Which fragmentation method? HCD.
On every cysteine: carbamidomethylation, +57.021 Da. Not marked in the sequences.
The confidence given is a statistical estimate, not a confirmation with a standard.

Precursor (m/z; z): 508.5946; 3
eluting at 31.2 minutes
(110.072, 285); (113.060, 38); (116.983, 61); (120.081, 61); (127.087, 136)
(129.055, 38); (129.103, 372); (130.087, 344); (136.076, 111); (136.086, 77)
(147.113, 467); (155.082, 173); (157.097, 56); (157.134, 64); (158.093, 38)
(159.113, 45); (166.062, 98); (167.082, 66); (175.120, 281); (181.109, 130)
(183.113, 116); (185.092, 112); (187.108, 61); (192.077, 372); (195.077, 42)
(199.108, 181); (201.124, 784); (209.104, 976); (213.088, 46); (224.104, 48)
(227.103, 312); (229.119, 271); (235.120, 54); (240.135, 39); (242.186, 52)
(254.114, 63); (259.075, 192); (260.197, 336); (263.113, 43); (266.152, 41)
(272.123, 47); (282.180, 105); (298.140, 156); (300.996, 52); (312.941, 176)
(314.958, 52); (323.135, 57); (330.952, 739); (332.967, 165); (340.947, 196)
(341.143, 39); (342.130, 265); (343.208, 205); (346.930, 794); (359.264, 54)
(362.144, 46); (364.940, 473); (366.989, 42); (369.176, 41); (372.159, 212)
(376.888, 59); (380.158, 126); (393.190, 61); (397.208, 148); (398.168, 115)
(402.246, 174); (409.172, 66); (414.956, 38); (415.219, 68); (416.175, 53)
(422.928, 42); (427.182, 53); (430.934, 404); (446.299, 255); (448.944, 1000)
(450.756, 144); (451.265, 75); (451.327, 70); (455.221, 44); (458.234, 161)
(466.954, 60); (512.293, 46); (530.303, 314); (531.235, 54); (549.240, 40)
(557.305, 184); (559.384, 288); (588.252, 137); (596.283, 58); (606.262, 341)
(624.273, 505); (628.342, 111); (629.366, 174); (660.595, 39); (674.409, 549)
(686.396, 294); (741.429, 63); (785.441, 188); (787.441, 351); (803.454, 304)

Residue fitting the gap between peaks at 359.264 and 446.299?
Here the gap is 87.035, a match for serine (S) with its residue mass of 87.032.

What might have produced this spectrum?
AHPSSSGPEDLSVIK
Conf.: almost certain, 99%

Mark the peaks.
209.10 b2, 674.41 y6, 624.27 b7, 147.11 y1, 129.10 y1-H2O, 130.09 y1-NH3, 606.26 b7-H2O, 260.20 y2, 803.45 y7, 559.38 y5, 110.07 imm(H), 342.13 PED internal, 446.30 y4, 785.44 y7-H2O, 450.76 y8++, 181.11 a2, 415.22 DLSV internal, 254.11 PSS-H2O internal, 393.19 b4, 596.28 a7, 359.26 y3, 416.18 PSSSG internal, 242.19 y2-H2O, 272.12 PSS internal, 549.24 b6-H2O

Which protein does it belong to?
Choline/ethanolamine transporter FLVCR2 (FLVCR2, Q9UPI3), residues 65 to 79.